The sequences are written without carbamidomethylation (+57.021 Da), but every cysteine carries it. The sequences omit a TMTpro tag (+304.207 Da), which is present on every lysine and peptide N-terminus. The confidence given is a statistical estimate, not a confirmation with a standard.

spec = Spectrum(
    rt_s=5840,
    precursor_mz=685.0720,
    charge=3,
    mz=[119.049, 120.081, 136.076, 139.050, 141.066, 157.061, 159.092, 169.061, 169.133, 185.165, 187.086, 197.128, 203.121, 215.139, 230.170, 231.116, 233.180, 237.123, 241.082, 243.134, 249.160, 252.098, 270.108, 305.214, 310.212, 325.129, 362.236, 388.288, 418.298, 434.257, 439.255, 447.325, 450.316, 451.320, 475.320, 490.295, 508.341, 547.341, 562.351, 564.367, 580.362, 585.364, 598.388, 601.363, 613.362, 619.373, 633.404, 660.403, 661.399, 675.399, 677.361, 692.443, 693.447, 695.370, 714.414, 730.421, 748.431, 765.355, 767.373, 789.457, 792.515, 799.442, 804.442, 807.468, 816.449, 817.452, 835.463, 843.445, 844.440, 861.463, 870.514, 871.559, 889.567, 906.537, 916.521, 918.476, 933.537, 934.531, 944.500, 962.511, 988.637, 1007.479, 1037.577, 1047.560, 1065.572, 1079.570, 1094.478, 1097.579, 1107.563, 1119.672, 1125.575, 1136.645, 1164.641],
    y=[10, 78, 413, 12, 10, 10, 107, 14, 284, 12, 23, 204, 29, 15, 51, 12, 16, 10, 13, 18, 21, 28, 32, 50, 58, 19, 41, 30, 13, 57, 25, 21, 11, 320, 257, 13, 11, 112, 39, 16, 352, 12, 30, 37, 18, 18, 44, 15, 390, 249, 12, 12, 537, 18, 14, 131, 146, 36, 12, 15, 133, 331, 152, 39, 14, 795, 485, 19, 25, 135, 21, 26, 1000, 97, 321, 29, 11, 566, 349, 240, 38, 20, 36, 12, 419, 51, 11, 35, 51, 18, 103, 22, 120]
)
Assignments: {"451.320": "y1", "580.362": "y2", "693.447": "y3", "792.515": "y4", "889.567": "y5", "988.637": "y6", "1119.672": "y7", "362.236": "b1", "475.320": "b2", "661.399": "b3", "748.431": "b4", "835.463": "b5", "934.531": "b6", "1065.572": "b7", "1164.641": "b8", "562.351": "y2-H2O", "871.559": "y5-H2O", "601.363": "y8-NH3++", "730.421": "b4-H2O", "817.452": "b5-H2O", "916.521": "b6-H2O", "1047.560": "b7-H2O", "447.325": "a2", "633.404": "a3", "807.468": "a5", "906.537": "a6", "1037.577": "a7", "1136.645": "a8", "169.133": "int(VP-CO)", "197.128": "int(VP)", "203.121": "int(VM-CO)", "215.139": "int(LE-CO)", "231.116": "int(VM)", "243.134": "int(LE)", "310.212": "int(PVL)", "439.255": "int(PVLE)", "159.092": "imm W", "305.214": "tag ion"}
Peptide: GLWSSVMVPVLEK
Probability correct: 99%
Molecular formula: C83[13C]14H159N17[15N]4O24S
Matched intensity: 70%
Bonds covered: 12 of 12
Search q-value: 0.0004
From protein: Pleckstrin homology domain-containing family G member 5 (Plekhg5, Q6RFZ7)
Species: Rattus norvegicus
Neutral mass: 2052.194 Da
Order taken from the database: none

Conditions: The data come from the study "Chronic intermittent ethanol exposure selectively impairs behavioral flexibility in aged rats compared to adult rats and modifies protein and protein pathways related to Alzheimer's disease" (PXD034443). The sample was obtained from Rattus norvegicus. The peptides result from digestion with trypsin. Instrument of acquisition: Q Exactive HF.